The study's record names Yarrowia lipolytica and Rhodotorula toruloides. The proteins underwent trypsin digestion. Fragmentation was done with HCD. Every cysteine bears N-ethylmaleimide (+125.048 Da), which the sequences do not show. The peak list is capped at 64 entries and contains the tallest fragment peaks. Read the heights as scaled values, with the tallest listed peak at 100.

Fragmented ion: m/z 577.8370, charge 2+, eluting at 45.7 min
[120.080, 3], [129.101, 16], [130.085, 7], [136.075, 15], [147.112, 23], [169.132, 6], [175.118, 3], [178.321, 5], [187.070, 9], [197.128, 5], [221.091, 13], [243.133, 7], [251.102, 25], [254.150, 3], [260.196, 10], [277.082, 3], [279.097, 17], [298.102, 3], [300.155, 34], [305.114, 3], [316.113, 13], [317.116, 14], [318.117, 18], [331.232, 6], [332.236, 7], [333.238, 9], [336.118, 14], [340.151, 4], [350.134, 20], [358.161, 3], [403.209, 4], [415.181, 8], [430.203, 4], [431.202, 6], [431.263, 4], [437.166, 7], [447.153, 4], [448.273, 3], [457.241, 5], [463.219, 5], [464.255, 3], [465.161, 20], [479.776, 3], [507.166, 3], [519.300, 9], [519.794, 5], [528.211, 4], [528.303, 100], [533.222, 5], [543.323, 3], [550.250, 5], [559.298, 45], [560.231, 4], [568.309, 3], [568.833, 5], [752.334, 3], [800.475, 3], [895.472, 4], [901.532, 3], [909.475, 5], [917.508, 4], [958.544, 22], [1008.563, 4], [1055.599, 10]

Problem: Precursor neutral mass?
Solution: Subtract 1.00728 from the m/z and multiply the result by 2: 1153.659 Da.

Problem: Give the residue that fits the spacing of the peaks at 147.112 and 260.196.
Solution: Observed difference: 113.084. Matching residue: leucine or isoleucine (L/I). Residue mass: 113.084.

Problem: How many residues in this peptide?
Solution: It contains 10 residues.

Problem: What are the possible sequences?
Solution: VPGTTRPWLK
Confidence: confident, 99%

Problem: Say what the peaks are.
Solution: y1-H2O at 129.101 | y1-NH3 at 130.085 | y1 at 147.112 | a2 at 169.132 | b2 at 197.128 | b3 at 254.150 | y2 at 260.196 | y8++ at 479.776 | y9-H2O++ at 519.300 | y9-NH3++ at 519.794 | y9++ at 528.303 | y4 at 543.323 | precursor-H2O++ at 568.833 | y6 at 800.475 | b8 at 895.472 | y7 at 901.532 | y8 at 958.544 | b9 at 1008.563 | y9 at 1055.599

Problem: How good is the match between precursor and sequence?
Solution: Expected m/z 577.8377; deviation -1.2 ppm.

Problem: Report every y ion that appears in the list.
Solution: y1, y2, y4, y6, y7, y8 and y9.

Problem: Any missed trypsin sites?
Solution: No missed cleavages.

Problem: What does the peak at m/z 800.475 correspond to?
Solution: m/z 800.475, ion y6, the last 6 residues (TRPWLK), charge 1+.